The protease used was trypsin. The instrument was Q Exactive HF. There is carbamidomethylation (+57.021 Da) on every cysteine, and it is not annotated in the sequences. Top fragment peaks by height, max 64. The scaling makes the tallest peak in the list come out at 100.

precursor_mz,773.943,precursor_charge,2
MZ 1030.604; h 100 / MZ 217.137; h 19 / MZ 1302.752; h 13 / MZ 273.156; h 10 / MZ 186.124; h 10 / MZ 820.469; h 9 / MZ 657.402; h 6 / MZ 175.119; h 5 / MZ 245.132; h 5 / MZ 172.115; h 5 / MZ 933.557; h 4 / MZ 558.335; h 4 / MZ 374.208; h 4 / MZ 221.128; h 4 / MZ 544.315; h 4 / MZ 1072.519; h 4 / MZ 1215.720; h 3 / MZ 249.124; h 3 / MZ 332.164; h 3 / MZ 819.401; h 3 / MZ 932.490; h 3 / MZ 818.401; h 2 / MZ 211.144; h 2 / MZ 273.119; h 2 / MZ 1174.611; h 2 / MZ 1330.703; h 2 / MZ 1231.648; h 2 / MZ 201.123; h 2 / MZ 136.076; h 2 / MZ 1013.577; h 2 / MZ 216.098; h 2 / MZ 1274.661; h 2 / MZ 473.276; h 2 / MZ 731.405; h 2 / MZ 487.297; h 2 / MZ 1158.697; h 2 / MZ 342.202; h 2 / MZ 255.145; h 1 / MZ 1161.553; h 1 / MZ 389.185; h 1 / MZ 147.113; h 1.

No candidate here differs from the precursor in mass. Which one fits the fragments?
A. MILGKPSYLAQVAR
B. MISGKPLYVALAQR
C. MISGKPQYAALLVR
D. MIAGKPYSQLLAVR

(B)
Count the b and y ions that match: 7 for A, 13 for B, 9 for C and 3 for D.

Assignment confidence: very high, 99%
Peak labels:
ion	m/z
y9+	1030.604
a2+	217.137
y12+	1302.752
SGK internal	273.156
GK internal	186.124
y7+	820.469
y6+	657.402
y1+	175.119
b2+	245.132
y8+	933.557
y5+	558.335
PLY internal	374.208
PLYVA internal	544.315
y11+	1215.720
b3+	332.164
PL internal	211.144
IS internal	201.123
immonium Y	136.076
y9-NH3+	1013.577
PLYV internal	473.276
y4+	487.297
y10+	1158.697
SGK-H2O internal	255.145
b4+	389.185